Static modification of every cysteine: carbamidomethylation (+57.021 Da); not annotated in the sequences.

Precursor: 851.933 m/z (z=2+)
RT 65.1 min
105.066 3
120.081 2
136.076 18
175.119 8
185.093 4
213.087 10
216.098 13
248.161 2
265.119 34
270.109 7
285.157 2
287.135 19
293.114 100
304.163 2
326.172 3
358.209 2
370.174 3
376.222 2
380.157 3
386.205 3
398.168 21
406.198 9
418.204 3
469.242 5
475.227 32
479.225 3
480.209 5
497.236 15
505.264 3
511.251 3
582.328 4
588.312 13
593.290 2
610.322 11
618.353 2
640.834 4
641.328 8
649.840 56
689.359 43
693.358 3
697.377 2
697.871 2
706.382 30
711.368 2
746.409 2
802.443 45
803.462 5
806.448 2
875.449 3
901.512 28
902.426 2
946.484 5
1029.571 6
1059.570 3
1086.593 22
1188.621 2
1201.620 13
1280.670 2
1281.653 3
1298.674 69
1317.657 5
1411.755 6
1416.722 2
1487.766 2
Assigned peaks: 248.161 y2+ +TK, 376.222 y3+ +Q, 505.264 y4+ +E, 618.353 y5+ +L, 746.409 y6+ +Q, 875.449 y7+ +E, 946.484 y8+ +A, 1059.570 y9+ +L, 1188.621 y10+ +E, 1317.657 y11+ +E, 1416.722 y12+ +V, 1487.766 y13+ +A, 216.098 b2+ +SQ, 287.135 b3+ +A, 386.205 b4+ +V, 358.209 y3-H2O+, 270.109 b3-NH3+, 497.236 b5-H2O+
Plausible peptides:
1. SQAVEELAEQLEQTK, 0.90
Modified residues: none | Share of listed intensity explained: 13% | Backbone bonds with an ion: 12 of 14 | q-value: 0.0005 | Protein match: Myosin-9 (MYH9, P35579) | Protein's organism: Homo sapiens | Order not shown by the fragments: S1-Q2, T14-K15

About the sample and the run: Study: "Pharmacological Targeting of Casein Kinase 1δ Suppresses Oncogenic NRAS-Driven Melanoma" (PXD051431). Source organism: Homo sapiens. Recorded for this sample: strain: SK-MEL-103; material: cells; treatment: bait: FLAG-S-NRAS Q61R; extract: tandem affinity purification (anti-FLAG then S-protein). Digested with trypsin. Acquired on Q Exactive with HCD.